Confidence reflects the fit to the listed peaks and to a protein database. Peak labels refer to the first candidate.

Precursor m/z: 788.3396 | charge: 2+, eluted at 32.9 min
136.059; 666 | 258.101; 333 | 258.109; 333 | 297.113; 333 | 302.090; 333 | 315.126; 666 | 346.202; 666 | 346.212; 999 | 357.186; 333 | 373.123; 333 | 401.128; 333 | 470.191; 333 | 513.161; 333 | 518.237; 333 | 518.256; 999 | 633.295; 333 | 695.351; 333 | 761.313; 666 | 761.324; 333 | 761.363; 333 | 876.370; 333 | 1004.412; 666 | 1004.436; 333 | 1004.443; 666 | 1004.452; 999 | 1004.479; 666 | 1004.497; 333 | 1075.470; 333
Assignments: 346.21 = y4, 518.26 = y6, 258.11 = b3, 633.30 = y7, 876.37 = y10, 1004.44 = y12, 1075.47 = y13
Leading candidate: ADADAGAGADGADGDAGAK
Chance of being right: 90%
Formula: C60H94N20O30
Calculated monoisotopic mass: 1574.6445 Da
Precursor error: +12.8 ppm
Protein match: Uncharacterized protein (CHLRE_10g439900v5, A0A2K3DAF7)
Location: 972-990
Taxon: Chlamydomonas reinhardtii
Precursor neutral mass: 1574.665 Da
Order not fixed by the main ion series: A1-A3, D4-G6, G8-A9, D10-A12, G14-D15, A16-K19

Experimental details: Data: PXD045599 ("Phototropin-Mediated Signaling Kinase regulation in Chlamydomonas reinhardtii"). Source organism: Chlamydomonas reinhardtii. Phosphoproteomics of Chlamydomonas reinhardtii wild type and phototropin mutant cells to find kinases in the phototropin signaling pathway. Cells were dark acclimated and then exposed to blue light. For digestion, trypsin was used. The instrument used was TripleTOF 5600.